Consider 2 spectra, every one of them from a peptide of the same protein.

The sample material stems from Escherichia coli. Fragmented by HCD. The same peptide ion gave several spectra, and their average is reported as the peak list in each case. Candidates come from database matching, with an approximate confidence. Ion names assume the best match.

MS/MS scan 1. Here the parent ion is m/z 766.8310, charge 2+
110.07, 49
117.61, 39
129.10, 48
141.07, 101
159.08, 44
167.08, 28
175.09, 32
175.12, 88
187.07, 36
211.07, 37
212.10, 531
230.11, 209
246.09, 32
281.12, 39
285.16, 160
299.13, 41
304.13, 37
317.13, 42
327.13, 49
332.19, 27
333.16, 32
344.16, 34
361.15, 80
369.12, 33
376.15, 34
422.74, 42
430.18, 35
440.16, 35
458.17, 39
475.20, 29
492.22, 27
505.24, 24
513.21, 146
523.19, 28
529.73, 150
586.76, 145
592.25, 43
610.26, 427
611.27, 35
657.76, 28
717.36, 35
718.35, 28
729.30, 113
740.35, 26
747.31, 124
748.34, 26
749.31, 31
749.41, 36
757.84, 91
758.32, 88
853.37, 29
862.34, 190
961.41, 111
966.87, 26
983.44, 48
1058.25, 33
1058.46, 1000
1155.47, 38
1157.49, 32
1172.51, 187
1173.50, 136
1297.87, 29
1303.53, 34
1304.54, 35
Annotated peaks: 376.15 (y5+); 513.21 (y6+); 610.26 (y7+); 747.31 (y8+); 862.34 (y9+); 961.41 (y10+); 1058.46 (y11+); 529.73 (y11++); 1172.51 (y12+); 586.76 (y12++); 1303.53 (y13+); 159.08 (b2+); 230.11 (b3+); 361.15 (b4+); 475.20 (b5+); 1157.49 (b11+); 729.30 (b15++); 187.07 (y2-H2O+); 592.25 (y7-H2O+); 1155.47 (y12-NH3+); 141.07 (b2-H2O+); 212.10 (b3-H2O+); 458.17 (b5-NH3+); 333.16 (a4+); 757.84 (precursor-H2O++); 758.32 (precursor-NH3++); 246.09 (int(MN)); 304.13 (int(TAM)); 317.13 (int(AMN)); 110.07 (imm. H); 611.27 (y7+ M+1); 1173.50 (y12+ M+1); 1304.54 (y13+ M+1)
Match: GTAMNPVDHPHGGGEG (confident, 99%)

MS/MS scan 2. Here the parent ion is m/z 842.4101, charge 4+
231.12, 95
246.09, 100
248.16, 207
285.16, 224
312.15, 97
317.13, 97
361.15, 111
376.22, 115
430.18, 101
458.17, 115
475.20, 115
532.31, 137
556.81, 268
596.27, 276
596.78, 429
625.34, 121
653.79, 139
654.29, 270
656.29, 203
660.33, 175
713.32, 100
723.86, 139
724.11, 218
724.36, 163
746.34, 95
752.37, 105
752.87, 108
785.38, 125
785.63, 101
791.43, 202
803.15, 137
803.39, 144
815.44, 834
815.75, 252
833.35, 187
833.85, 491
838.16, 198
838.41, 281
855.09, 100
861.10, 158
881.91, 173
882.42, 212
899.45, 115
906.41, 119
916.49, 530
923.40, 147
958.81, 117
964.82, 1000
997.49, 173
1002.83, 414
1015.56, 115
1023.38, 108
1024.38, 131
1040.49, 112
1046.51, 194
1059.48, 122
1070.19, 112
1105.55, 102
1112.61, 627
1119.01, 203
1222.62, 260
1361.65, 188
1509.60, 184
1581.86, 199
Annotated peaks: 248.16 (y2+); 376.22 (y3+); 532.31 (y5+); 815.44 (y7+); 916.49 (y8+); 1015.56 (y9+); 1112.61 (y10+); 556.81 (y10++); 625.34 (y11++); 1581.86 (y14+); 791.43 (y14++); 1105.55 (y21++); 1222.62 (y23++); 861.10 (y24+++); 899.45 (y25+++); 1002.83 (y28+++); 1046.51 (y29+++); 1070.19 (y30+++); 361.15 (b4+); 475.20 (b5+); 923.40 (b9+); 1059.48 (b21++); 1040.49 (b30+++); 458.17 (b5-NH3+); 654.29 (b7-NH3+); 1119.01 (b22-H2O++); 838.16 (precursor-NH3++++); 246.09 (int(MN)); 285.16 (int(GVQ)); 312.15 (int(PVD)); 317.13 (int(AMN)); 838.41 (precursor-NH3++++ M+1)
Match: GTAMNPVDHPHGGGEGRN(+0.98)FGKHPVTPWGVQTK (confident, 99%)

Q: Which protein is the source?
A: Large ribosomal subunit protein uL2 (rplB, P60422).

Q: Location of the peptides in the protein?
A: GTAMNPVDHPHGGGEG (222-237), GTAMNPVDHPHGGGEGRNFGKHPVTPWGVQTK (222-253).

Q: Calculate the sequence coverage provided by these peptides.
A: Sequence coverage is 12% (32 of 273 residues).